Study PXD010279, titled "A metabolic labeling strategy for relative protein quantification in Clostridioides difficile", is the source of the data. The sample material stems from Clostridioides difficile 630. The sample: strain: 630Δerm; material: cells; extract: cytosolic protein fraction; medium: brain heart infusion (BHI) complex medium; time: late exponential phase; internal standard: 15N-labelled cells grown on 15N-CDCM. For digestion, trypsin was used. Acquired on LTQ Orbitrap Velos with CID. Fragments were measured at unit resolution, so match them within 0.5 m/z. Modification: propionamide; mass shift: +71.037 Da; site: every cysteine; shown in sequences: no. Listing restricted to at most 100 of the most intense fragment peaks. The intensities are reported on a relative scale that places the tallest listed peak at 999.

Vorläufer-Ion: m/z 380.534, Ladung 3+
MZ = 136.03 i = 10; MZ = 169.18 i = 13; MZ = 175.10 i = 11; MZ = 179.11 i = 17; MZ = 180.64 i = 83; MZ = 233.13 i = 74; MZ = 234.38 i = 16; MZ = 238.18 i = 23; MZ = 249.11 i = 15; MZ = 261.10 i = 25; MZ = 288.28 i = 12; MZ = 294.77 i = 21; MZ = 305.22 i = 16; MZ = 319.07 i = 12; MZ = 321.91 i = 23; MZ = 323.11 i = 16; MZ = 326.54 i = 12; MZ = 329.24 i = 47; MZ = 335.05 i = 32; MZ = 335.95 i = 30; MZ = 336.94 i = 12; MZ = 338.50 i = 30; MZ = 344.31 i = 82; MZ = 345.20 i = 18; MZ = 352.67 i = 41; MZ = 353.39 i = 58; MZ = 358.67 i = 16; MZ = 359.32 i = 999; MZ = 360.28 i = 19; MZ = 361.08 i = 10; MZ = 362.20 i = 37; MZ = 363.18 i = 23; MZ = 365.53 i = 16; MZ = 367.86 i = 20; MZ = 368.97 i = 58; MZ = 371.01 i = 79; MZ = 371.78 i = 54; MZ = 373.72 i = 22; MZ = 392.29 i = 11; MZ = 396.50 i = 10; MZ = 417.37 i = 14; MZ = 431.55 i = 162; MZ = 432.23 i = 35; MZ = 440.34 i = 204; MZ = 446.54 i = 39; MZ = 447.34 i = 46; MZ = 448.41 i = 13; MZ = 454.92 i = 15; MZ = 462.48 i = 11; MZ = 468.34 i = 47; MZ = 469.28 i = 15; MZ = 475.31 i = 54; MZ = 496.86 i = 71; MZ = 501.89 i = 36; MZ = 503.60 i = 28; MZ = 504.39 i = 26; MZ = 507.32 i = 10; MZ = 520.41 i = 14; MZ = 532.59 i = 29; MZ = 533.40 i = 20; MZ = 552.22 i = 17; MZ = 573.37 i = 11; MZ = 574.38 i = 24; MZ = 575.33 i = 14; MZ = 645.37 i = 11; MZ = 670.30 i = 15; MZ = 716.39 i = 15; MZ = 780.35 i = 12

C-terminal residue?
R, that is, arginine.

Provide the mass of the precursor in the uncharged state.
Mass (neutral) 1138.580 Da, computed as (m/z − 1.00728) × 3.

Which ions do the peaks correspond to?
180.64,y3^2
233.13,a2
238.18,y4^2
261.10,b2
294.77,y5^2
431.55,y7-H2O^2 or y7-NH3^2
440.34,y7^2
475.31,y4
496.86,y8^2

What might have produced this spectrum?
- M(+15.99)IQYIDGKR (98%)

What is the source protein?
Phosphatase (CD630_25610, Q182P9), residues 1 to 9.

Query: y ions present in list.
y3, y4, y5, y7 and y8.

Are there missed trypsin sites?
1 missed, following K8.